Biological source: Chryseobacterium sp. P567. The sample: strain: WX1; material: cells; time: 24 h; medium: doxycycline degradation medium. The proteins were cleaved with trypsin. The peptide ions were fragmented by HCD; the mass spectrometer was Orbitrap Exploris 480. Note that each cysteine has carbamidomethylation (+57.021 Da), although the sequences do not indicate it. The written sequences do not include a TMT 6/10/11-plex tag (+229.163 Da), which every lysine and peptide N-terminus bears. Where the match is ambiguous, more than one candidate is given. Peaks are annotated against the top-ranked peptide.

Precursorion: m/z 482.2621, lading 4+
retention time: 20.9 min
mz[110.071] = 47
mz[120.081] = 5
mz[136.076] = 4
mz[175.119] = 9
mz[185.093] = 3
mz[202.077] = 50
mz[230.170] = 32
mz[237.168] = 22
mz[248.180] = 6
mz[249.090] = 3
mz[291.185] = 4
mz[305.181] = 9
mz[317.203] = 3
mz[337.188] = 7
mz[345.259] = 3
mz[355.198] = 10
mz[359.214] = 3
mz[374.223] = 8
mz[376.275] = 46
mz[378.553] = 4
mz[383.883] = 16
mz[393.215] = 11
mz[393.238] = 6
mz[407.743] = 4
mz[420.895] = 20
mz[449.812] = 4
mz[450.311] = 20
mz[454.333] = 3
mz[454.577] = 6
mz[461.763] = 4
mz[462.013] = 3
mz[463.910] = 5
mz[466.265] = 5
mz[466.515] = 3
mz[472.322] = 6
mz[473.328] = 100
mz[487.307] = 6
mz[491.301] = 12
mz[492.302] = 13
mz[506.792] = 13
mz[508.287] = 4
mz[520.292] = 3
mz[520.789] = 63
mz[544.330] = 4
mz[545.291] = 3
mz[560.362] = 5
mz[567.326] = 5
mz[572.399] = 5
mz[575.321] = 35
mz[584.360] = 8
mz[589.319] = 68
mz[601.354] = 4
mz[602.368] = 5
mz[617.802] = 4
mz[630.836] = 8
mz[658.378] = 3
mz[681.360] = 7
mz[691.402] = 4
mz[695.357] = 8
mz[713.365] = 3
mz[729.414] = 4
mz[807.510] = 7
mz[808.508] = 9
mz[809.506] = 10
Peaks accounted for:
y1+: 376.275
y2+: 473.328
y2++: 237.168
y3+: 602.368
b1+: 359.214
b2+: 545.291
b3+: 658.378
b4++: 407.743
b6++: 520.789
b7++: 589.319
b7+++: 393.215
y3-H2O+: 584.360
precursor-CH4SO++++: 466.265
immonium H: 110.071
tag ion: 230.170
precursor-CH4SO++++ isotope: 466.515
Ranked matches:
* EWIRPEHM[Oxidation]EPK 0.99
Mods: oxidation on M8
Chemical formula: C81[13C]8H138N20[15N]2O23S
Precursor mass error: -2.2 ppm
Cleavages seen: 9 of 10
Precursor neutral mass: 1925.019 Da
Specificity: one end was not made by the enzyme